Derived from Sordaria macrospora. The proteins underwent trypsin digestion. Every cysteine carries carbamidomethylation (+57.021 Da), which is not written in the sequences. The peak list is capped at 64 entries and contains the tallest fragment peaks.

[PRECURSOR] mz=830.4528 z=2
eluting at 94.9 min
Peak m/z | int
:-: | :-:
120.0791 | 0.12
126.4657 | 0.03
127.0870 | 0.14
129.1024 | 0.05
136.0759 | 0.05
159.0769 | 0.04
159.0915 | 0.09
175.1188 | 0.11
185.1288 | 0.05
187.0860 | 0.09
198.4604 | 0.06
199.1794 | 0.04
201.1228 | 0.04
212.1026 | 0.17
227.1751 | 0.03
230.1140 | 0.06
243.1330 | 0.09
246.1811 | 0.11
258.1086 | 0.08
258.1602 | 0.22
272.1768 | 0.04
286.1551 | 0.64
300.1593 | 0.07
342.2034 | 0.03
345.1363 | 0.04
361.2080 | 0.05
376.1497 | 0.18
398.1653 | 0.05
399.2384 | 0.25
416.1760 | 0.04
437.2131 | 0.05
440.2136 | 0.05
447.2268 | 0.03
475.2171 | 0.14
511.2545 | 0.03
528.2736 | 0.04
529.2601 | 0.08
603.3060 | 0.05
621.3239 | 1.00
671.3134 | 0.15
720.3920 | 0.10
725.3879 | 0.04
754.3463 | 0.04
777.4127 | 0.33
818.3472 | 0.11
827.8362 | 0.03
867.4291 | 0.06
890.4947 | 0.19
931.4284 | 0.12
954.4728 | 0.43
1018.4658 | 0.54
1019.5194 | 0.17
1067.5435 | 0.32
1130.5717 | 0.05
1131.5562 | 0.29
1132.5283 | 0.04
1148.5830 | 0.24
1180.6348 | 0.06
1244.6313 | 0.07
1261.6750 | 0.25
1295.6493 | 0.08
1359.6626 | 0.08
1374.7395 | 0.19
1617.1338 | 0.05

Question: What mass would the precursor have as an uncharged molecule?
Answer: The calculation (m/z − 1.00728) × 2 returns 1658.891 Da.

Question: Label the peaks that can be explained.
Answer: 129.1024 = y1-H2O | 136.0759 = immonium Y | 159.0915 = immonium W | 199.1794 = int(LL-CO) | 227.1751 = int(LL) | 243.1330 = int(LE) | 246.1811 = y2 | 258.1602 = a2 | 286.1551 = b2 | 361.2080 = y3 | 376.1497 = int(PYD) | 399.2384 = b3 | 475.2171 = int(VPYD) | 621.3239 = y5 | 720.3920 = y6 | 777.4127 = y7 | 890.4947 = y8 | 1130.5717 = y10-H2O | 1131.5562 = y10-NH3 | 1148.5830 = y10 | 1244.6313 = y11-NH3 | 1261.6750 = y11 | 1374.7395 = y12

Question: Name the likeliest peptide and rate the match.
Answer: VWLLEELGVPYDVK - confident